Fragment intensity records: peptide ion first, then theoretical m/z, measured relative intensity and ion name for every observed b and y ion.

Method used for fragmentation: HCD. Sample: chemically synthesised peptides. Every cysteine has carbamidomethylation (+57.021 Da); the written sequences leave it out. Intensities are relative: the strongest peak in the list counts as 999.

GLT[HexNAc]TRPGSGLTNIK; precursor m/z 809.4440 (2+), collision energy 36
147.113 999 y1
171.113 150 b2
260.197 649 y2
374.240 220 y3
475.287 170 y4
886.499 719 y9
1244.648 190 b11
1358.691 669 b12

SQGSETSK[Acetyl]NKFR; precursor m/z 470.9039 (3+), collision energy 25
216.098 160 b2
273.119 10 b3
322.187 10 y2
411.235 20 y6++
461.759 70 y7++
526.280 30 y8++
564.325 10 y4
569.796 80 y9++
598.307 999 y10++
662.336 10 y11++
821.463 20 y6
922.510 10 y7

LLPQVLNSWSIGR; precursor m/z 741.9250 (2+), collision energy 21
227.175 30 b2
232.140 20 y2
432.257 10 y4
551.355 20 b5
628.841 999 y11++
664.439 10 b6
685.383 10 y12++
705.368 10 y6
819.411 20 y7
932.495 30 y8
1031.563 20 y9
1256.675 30 y11

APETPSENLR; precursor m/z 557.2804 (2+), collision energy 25
169.097 160 b2
298.140 180 b3
358.190 130 y6++
399.187 380 b4
408.714 50 y7++
473.235 20 y8++
521.762 899 y9++
618.321 40 y5
715.373 999 y6
816.421 360 y7
945.464 330 y8

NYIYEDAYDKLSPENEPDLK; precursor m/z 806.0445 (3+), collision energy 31
147.113 160 y1
260.197 609 y2
278.114 999 b2
375.224 30 y3
391.198 889 b3
471.232 130 y8++
472.277 709 y4
514.748 20 y9++
601.319 80 y5
635.338 30 y11++
715.362 170 y6
774.383 70 y13++
809.902 160 y14++
844.405 80 y7
867.415 140 y15++
931.936 250 y16++
941.457 809 y8
1013.468 699 y17++
1028.490 619 y9
1070.010 470 y18++
1141.573 290 y10
1269.668 100 y11
1384.695 90 y12
1547.759 30 y13

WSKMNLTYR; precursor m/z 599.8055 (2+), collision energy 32
175.119 160 y1
274.119 100 b2
338.182 70 y2
399.202 20 y6++
402.214 30 b3
439.230 180 y3
463.250 430 y7++
506.766 300 y8++
533.254 70 b4
552.314 160 y4
647.297 10 b5
666.357 559 y5
797.397 999 y6
925.492 340 y7
1012.524 430 y8

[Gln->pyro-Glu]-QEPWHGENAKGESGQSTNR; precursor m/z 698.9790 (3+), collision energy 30
175.119 60 y1
241.082 30 b2
289.162 30 y2
303.154 20 y5++
338.135 130 b3
375.180 10 y7++
390.210 60 y3
468.212 20 y9++
477.242 190 y4
516.712 20 b9++
524.214 20 b4
532.260 200 y10++
567.779 70 y11++
580.760 20 b10++
605.300 100 y5
609.270 130 b11++
624.800 100 y12++
661.273 250 b5
662.322 290 y6
673.792 190 b12++
689.321 90 y13++
717.308 60 b13++
717.832 999 y14++
745.818 20 b14++
749.354 569 y7
786.362 579 y15++
809.848 30 b15++
847.337 90 b7
878.396 180 y8
879.401 140 y16++
927.927 40 y17++
935.418 919 y9
960.909 20 b18++
961.380 230 b8
1032.417 380 b9
1063.513 80 y10
1134.550 20 y11
1160.512 50 b10
1434.657 20 y14